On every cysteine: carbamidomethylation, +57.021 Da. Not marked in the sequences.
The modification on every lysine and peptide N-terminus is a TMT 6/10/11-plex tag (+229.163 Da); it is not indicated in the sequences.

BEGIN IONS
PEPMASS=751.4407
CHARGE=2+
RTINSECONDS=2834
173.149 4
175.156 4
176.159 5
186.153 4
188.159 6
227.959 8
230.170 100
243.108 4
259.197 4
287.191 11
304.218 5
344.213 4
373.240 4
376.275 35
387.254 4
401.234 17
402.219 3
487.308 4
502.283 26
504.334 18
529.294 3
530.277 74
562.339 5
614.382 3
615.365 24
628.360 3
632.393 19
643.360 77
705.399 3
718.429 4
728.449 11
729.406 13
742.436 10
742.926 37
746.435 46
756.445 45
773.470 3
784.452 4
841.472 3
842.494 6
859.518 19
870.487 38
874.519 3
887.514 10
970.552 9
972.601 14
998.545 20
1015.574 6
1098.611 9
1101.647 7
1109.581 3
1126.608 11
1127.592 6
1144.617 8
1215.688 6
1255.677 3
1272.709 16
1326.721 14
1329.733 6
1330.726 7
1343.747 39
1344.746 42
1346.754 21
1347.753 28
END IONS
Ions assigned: y1 at 376.275, y2 at 504.334, y3 at 632.393, y4 at 746.435, y5 at 859.518, y6 at 972.601, y7 at 1101.647, y8 at 1215.688, b1 at 287.191, b2 at 401.234, b3 at 530.277, b4 at 643.360, b5 at 756.445, b6 at 870.487, b7 at 998.545, b8 at 1126.608, y2-NH3 at 487.308, y3-H2O at 614.382, y3-NH3 at 615.365, y4-NH3 at 729.406, y5-NH3 at 842.494, b8-NH3 at 1109.581, a1 at 259.197, a2 at 373.240, a3 at 502.283, a5 at 728.449, a7 at 970.552, a8 at 1098.611, parent-H2O²⁺ at 742.436, parent-NH3²⁺ at 742.926, int NQ at 243.108, whole tag at 230.170
Shortlist:
1. GNELINQQK: 99%
Modifications: only the fixed ones
Formula: C59[13C]8H114N16[15N]2O20
Calculated mass: 1500.8666 Da
Precursor error: +0.2 ppm
Explained intensity: 72%
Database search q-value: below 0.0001
Organism: Drosophila melanogaster
Observed mass: 1500.867 Da
Stretches of unproven order: none

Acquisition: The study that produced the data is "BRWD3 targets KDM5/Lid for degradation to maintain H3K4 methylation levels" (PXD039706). Taxon: Drosophila melanogaster. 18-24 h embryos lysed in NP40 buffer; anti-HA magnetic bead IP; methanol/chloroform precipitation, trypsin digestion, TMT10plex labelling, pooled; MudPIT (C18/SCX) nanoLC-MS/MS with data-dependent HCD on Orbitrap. Sample details: material: embryos; time: 18-24 h after egg laying; extract: anti-HA immunoprecipitation; mixed conditions: BRWD3-HA IP and Oregon-R control IP, 3 replicates each. Peptides were generated by digestion with trypsin. Measured on Orbitrap Fusion (HCD).